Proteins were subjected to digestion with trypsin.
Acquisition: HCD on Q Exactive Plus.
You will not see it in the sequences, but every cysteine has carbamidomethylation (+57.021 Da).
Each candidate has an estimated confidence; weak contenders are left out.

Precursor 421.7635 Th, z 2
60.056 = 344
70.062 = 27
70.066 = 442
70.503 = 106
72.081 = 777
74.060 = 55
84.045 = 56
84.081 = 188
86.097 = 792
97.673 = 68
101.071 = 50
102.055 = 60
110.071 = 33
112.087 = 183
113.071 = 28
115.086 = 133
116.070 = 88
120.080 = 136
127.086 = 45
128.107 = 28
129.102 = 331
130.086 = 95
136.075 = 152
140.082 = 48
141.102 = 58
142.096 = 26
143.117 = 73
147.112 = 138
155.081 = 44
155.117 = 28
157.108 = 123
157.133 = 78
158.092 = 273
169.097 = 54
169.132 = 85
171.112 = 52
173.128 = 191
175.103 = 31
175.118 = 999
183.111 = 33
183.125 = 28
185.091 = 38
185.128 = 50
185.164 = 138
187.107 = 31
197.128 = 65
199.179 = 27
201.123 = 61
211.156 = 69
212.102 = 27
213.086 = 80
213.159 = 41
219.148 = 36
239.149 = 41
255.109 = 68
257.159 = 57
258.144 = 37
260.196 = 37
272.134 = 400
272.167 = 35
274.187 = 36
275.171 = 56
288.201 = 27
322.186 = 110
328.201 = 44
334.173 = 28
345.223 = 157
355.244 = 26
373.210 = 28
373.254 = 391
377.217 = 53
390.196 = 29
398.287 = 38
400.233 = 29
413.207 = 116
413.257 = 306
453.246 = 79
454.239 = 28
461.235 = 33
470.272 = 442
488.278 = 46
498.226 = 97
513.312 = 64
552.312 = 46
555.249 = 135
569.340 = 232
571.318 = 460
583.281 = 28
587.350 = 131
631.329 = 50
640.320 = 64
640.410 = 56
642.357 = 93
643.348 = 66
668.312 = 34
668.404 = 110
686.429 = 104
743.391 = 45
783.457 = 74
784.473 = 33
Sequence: RVVDVVR
Assignment confidence: 99%
Modifications: none
Elemental formula: C36H67N13O10
Precursor error: -1.1 ppm
Share of listed intensity explained: 34%
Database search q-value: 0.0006
Measured neutral mass: 841.512 Da
Order taken from the database: R1-V2
Annotation: 175.118 -> y1, 274.187 -> y2, 373.254 -> y3, 488.278 -> y4, 587.350 -> y5, 355.244 -> b3, 470.272 -> b4, 569.340 -> b5, 668.404 -> b6, 157.108 -> y1-H2O, 158.092 -> y1-NH3, 257.159 -> y2-NH3, 239.149 -> b2-NH3, 453.246 -> b4-NH3, 552.312 -> b5-NH3, 640.410 -> a6, 72.081 -> immonium V, 112.087 -> immonium R-NH3